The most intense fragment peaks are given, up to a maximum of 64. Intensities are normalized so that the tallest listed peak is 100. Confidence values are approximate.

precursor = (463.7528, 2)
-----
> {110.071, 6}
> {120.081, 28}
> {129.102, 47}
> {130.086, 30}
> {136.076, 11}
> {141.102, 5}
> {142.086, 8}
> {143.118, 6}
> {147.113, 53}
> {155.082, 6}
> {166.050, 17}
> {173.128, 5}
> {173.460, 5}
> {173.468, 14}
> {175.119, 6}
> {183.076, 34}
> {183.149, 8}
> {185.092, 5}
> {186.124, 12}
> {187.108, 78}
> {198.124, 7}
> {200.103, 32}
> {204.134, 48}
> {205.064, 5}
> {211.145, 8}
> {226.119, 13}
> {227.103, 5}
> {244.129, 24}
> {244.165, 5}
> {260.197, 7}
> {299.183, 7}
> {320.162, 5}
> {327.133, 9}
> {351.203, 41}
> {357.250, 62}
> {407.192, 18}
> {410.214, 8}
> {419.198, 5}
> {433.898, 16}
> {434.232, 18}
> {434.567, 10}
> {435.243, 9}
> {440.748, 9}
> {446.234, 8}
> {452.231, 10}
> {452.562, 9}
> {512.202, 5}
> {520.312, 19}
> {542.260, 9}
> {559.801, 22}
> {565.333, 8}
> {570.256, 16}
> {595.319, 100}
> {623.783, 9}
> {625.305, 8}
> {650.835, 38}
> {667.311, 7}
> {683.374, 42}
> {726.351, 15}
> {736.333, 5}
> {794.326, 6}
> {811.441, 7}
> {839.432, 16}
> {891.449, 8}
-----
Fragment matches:
| m/z | ion |
|---|---|
| 147.113 | y1+ +K |
| 260.197 | y2+ +L |
| 357.250 | y3+ +P |
| 520.312 | y4+ +Y |
| 683.374 | y5+ +Y |
| 435.243 | y6++ +K[Carboxymethyl] |
| 244.129 | b2+ +GK[Carboxymethyl] |
| 407.192 | b3+ +Y |
| 570.256 | b4+ +Y |
| 667.311 | b5+ +P |
| 129.102 | y1-H2O+ |
| 130.086 | y1-NH3+ |
| 226.119 | b2-H2O+ |
| 227.103 | b2-NH3+ |
| 542.260 | a4+ |
| 136.076 | Y immonium |
Ranked matches:
1. GK[Carboxymethyl]YYPLK 75%

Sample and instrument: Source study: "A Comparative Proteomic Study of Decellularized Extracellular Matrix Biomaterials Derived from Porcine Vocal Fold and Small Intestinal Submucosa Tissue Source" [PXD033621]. The sample was prepared from Sus scrofa. The sample: material: vocal fold; treatment: native (not decellularized). Enzyme: trypsin. Acquisition was done on Orbitrap Fusion.